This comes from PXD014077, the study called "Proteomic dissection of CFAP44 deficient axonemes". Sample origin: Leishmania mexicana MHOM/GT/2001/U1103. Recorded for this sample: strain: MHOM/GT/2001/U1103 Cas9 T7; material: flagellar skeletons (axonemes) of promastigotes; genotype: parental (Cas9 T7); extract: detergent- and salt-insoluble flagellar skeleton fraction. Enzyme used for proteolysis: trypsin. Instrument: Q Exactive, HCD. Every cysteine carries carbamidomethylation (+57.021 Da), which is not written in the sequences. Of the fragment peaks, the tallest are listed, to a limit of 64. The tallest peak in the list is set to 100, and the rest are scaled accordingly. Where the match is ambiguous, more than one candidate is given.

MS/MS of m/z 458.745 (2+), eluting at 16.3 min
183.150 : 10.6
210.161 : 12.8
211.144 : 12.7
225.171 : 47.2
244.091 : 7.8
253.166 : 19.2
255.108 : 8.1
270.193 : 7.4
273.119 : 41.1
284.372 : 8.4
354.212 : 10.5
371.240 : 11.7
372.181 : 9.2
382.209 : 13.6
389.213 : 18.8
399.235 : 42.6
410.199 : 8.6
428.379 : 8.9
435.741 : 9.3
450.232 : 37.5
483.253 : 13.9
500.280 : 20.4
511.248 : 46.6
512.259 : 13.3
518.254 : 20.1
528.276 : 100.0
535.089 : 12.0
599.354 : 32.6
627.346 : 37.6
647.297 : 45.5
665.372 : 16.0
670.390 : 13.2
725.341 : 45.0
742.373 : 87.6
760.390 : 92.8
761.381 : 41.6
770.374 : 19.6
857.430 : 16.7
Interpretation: RIEEVDR
How sure: 50%
Competing matches: RLEEVDR (50%)
Mass alone cannot separate the I and L versions.
Precursor neutral mass: 915.475 Da
Identified fragments under the best match: b4 = 528.28, y6 = 760.39, b6 = 742.37, b4-17 = 511.25, y5 = 647.30, b6-17 = 725.34, b3 = 399.24, y2-17 = 273.12, b5 = 627.35, precursor-17^2 = 450.23, a5 = 599.35, a4 = 500.28, y4 = 518.25, b2-17 = 253.17, y3 = 389.21, b3-17 = 382.21, a3 = 371.24, b2 = 270.19